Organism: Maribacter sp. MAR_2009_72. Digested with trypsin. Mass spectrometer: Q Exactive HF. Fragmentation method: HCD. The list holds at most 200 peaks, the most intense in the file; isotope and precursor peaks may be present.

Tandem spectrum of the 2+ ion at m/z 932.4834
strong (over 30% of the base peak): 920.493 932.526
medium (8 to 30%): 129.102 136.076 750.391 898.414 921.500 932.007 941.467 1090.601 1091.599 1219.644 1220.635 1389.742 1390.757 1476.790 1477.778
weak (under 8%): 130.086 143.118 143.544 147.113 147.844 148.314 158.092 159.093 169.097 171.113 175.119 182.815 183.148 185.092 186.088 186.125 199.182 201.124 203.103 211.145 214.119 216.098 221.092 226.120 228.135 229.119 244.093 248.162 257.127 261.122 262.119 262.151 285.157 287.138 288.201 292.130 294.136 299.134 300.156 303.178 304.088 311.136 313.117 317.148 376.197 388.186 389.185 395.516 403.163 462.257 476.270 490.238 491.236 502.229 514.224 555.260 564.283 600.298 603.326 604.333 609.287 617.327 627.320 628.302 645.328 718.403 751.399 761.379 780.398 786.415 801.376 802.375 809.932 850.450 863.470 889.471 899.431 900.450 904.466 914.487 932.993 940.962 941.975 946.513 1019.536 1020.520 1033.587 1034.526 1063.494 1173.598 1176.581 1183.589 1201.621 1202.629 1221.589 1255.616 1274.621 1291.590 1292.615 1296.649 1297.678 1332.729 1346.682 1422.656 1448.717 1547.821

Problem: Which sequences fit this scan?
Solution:
* TTNASGIEGIGIFLNNSGV (0.90)

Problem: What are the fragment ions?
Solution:
ion	m/z
GI-28 internal	143.118
NA-28 internal	158.092
GI internal	171.113
b(2)-18	185.092
NA internal	186.088
b(2)	203.103
TN internal	216.098
LN internal	228.135
TNA internal	287.138
b(3)-18	299.134
GIE internal	300.156
b(3)	317.148
b(4)	388.186
b(6)-18	514.224
a(7)	617.327
b(7)-18	627.320
b(7)-17	628.302
b(7)	645.328
y(7)	750.391
y(7)+i	751.399
y(8)	863.470
y(9)	920.493
y(9)+i	921.500
y(10)	1033.587
y(11)	1090.601
y(11)+i	1091.599
y(12)-18	1201.621
y(12)-17	1202.629
y(12)	1219.644
y(13)	1332.729
y(14)	1389.742
y(14)+i	1390.757
y(15)	1476.790
y(16)	1547.821